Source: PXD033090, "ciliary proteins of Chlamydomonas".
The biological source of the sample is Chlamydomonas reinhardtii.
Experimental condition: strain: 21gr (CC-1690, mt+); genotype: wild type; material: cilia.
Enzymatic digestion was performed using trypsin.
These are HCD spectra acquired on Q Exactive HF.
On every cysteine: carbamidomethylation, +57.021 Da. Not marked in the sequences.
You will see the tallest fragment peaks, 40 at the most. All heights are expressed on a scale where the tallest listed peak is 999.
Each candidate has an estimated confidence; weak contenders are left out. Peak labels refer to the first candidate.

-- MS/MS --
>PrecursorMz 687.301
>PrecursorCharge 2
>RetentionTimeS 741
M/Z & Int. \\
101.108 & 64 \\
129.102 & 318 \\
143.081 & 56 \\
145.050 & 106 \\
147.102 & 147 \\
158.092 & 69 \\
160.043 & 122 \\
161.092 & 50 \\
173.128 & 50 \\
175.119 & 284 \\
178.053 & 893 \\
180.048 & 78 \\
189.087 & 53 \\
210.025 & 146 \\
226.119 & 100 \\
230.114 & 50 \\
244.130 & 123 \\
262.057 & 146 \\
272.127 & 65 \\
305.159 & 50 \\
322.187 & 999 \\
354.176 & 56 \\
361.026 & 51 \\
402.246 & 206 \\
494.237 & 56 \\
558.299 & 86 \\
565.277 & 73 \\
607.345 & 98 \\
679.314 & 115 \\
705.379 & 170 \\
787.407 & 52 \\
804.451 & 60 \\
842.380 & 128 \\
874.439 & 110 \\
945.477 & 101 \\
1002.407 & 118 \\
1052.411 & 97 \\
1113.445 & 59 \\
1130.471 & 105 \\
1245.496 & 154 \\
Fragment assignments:
175.119 → y1 +R
322.187 → y2 +F
494.237 → y4 +GD
565.277 → y5 +A
679.314 → y6 +N
842.380 → y7 +Y
1002.407 → y8 +C
1130.471 → y9 +Q
1245.496 → y10 +D
244.130 → b2 +KD
1052.411 → b9
158.092 → y1-NH3
305.159 → y2-NH3
1113.445 → y9-NH3
226.119 → b2-H2O
354.176 → b3-H2O
101.108 → a1
Call: KDQCYNAGDFR - near certain, 99%
Modifications: only the fixed ones
Theoretical neutral mass: 1372.5830 Da
Intensity explained: 45%
Protein: RIB72 protein (CHLRE_02g091700v5, Q8LKK4)
Protein positions: 344-354
Taxon: Chlamydomonas reinhardtii
Neutral mass: 1372.587 Da
Residues the ladder does not order: G8-D9